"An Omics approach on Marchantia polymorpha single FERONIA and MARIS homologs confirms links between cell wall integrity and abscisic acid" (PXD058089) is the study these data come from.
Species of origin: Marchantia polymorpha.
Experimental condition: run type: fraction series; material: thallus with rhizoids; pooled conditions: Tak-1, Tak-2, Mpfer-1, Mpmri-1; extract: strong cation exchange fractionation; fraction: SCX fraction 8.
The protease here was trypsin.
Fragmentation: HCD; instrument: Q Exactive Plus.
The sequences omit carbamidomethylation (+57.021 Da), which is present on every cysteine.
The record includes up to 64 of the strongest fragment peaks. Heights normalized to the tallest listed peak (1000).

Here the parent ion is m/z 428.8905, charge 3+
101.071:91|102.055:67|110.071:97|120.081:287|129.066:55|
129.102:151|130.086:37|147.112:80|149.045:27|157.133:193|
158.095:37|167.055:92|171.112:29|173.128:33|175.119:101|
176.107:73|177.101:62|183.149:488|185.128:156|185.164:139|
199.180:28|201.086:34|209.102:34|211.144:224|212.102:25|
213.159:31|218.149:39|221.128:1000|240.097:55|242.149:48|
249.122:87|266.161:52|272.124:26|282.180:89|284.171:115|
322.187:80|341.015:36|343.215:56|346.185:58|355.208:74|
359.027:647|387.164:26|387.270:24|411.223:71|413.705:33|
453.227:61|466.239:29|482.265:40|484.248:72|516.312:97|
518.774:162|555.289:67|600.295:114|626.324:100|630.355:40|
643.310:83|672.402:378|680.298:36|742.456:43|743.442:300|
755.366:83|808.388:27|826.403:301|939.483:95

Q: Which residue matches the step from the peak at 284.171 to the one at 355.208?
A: The observed gap, 71.037, agrees with the residue mass of alanine (A), 71.037.

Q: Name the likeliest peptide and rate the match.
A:
* TFPLAEAAEAHK 99%

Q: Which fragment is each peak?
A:
221.128,a2+
826.403,y8+
120.081,F immonium
518.774,y10++
129.102,y1-H2O+
284.171,y2+
626.324,y6+
110.071,H immonium
939.483,y9+
282.180,internal PLA
249.122,b2+
755.366,y7+
147.112,y1+
355.208,y3+
484.248,y4+
411.223,internal PLAE
555.289,y5+
102.055,E immonium
346.185,y10+++
266.161,y2-H2O+
130.086,y1-NH3+
413.705,y8++
466.239,y4-H2O+
808.388,y8-H2O+
272.124,internal AEA
Likely also present: IAGVEVLR, charge 2, m/z 428.77; its peaks: y1+ 175.119, b2+ 185.128, b3+ 242.149, y3+ 387.270, y4+ 516.312, y6+ 672.402, y7+ 743.442